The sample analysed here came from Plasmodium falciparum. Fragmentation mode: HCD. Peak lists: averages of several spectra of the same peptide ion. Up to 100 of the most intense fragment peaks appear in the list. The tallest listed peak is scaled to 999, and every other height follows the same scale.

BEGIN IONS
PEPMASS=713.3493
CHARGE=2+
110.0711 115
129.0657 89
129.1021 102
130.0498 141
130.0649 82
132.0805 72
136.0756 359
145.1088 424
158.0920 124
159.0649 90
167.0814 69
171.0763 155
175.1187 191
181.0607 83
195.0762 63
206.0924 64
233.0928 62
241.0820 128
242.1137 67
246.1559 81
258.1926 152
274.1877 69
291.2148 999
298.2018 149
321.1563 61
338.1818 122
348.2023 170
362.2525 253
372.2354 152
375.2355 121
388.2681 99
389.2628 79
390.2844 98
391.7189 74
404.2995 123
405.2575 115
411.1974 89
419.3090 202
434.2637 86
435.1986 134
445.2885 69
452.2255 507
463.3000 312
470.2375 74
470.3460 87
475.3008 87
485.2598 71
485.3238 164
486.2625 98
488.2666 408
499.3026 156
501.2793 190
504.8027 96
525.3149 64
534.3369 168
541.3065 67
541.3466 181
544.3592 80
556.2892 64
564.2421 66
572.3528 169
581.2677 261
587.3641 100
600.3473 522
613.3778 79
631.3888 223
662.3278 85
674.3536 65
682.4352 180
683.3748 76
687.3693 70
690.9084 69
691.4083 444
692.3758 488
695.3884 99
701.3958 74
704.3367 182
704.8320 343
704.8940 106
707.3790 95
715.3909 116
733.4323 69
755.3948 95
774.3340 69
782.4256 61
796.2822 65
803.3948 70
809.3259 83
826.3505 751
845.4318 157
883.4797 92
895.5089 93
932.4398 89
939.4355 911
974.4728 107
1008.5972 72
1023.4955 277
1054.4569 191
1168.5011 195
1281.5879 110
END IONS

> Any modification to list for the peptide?
Yes, the peptide has an iTRAQ 4-plex tag on the N-terminus.

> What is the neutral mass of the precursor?
Take the m/z, subtract 1.00728, multiply what remains by 2, and you get 1424.684 Da.

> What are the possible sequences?
[+144.1021]-LNDINMENYR
Confidence: 99%

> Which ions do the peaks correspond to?
imm. Y	136.0756
tag ion	145.1088
y1-NH3	158.0920
y1	175.1187
b1	258.1926
y2-NH3	321.1563
y2	338.1818
b2	372.2354
y3-NH3	435.1986
y3	452.2255
y4-NH3	564.2421
a4	572.3528
y4	581.2677
b4	600.3473
precursor-H2O 2+	704.3367
precursor-NH3 2+	704.8320
y6-NH3	809.3259
y6	826.3505
b6	845.4318
y7	939.4355
b7	974.4728
y8	1054.4569
y9	1168.5011

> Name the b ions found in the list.
b1, b2, b4, b6 and b7.

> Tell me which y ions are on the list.
y1, y2, y3, y4, y6, y7, y8 and y9.

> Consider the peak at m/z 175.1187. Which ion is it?
The signal at m/z 175.1187 is annotated y1: the last residue (R), charge 1+.